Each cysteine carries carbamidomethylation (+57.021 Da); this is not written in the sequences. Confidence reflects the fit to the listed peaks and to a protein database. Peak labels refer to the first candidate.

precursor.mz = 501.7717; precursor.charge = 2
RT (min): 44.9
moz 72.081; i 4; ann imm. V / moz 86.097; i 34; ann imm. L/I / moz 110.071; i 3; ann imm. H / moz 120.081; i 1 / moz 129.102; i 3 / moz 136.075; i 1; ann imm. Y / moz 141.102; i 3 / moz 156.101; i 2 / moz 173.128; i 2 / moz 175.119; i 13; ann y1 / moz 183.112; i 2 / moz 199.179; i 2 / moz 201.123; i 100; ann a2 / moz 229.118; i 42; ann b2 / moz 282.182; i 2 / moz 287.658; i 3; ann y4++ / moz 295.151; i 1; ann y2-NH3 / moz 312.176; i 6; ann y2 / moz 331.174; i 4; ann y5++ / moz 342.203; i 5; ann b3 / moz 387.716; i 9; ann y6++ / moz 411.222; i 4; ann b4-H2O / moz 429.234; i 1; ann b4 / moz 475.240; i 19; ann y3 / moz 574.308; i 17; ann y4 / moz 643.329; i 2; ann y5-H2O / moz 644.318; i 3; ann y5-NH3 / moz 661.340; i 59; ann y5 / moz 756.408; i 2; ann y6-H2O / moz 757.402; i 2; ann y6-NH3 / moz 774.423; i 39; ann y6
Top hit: DILSVYHR (prob. 99%)
Theoretical neutral mass: 1001.5294 Da | Precursor error: -0.6 ppm | Backbone bonds with an ion: 6 of 7 | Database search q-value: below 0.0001 | Protein: Apolipophorins (100120378, A0A7M7G5E8) | Protein's organism: Nasonia vitripennis | Precursor neutral mass: 1001.529 Da | Residues the ladder does not order: D1-I2

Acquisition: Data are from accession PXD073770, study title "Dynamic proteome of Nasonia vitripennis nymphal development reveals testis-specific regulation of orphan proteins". The sample originates from Nasonia vitripennis. The sample was digested using trypsin. MS instrument: Q Exactive HF.